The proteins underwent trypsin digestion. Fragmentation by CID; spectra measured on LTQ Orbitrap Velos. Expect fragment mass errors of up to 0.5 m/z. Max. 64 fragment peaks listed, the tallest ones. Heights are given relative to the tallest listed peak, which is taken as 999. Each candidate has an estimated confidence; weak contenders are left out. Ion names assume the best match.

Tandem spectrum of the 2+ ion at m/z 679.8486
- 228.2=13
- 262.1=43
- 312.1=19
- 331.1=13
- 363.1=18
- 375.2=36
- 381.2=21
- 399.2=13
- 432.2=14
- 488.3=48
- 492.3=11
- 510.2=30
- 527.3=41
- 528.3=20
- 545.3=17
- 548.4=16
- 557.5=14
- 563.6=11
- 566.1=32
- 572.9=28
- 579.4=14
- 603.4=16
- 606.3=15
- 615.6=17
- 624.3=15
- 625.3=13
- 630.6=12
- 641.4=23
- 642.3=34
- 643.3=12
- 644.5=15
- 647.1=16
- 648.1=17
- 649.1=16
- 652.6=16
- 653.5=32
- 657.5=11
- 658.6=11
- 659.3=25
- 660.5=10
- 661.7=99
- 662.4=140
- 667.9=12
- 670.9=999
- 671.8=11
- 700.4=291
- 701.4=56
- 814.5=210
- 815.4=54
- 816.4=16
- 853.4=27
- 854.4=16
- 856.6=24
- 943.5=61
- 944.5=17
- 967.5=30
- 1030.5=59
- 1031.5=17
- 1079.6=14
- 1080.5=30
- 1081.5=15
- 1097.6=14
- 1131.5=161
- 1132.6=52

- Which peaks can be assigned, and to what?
  262.1 is y2+, 375.2 is y3+, 488.3 is y4+, 700.4 is y6+, 814.5 is y7+, 943.5 is y8+, 1030.5 is y9+, 1131.5 is y10+, 659.3 is b6+, 527.3 is b5-H2O+, 641.4 is b6-H2O+, 642.3 is b6-NH3+, 853.4 is b8-H2O+, 967.5 is b9-NH3+, 1080.5 is b10-NH3+, 670.9 is p-H2O++, 643.3 is b6-NH3+ isotope, 660.5 is b6+ isotope, 701.4 is y6+ isotope, 815.4 is y7+ isotope, 944.5 is y8+ isotope, 1031.5 is y9+ isotope, 1081.5 is b10-NH3+ isotope, 1132.6 is y10+ isotope

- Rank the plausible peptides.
  QVTSENPDLISR
Reliability: secure

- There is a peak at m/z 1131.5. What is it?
  The ion observed at m/z 1131.5 is y10+. It represents the last 10 residues (TSENPDLISR), charge 1+.

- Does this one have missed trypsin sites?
  None were missed.